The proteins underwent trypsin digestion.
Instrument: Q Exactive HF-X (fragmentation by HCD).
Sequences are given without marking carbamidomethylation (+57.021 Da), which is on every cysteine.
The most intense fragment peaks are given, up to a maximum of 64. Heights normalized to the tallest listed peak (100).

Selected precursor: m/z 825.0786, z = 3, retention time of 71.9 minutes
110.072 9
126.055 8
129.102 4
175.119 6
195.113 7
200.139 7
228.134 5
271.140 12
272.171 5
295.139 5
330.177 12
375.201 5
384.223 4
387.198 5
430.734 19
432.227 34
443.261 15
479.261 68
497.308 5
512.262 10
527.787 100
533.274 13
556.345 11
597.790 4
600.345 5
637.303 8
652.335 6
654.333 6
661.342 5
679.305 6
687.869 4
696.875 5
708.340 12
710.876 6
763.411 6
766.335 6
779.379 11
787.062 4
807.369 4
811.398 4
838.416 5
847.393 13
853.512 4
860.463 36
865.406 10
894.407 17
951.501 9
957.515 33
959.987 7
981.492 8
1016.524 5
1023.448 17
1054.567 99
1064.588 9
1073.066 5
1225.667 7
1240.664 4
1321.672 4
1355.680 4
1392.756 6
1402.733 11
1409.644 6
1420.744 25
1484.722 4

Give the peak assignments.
{"175.119": "y1 +R", "637.303": "y5", "708.340": "y6 +A", "779.379": "y7 +A", "894.407": "y8 +D", "1023.448": "y9 +E", "1409.644": "y12 +SGK(gg)", "981.492": "y17 2+", "787.062": "y20 3+ +LFH", "228.134": "b2 +NL", "375.201": "b3 +F", "512.262": "b4 +H", "838.416": "b7 +PQT", "951.501": "b8 +L", "1064.588": "b9 +I", "200.139": "a2", "110.072": "immonium H"}

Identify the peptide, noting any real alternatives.
NLFHPQTLISGK(gg)EDAANNYAR (99%)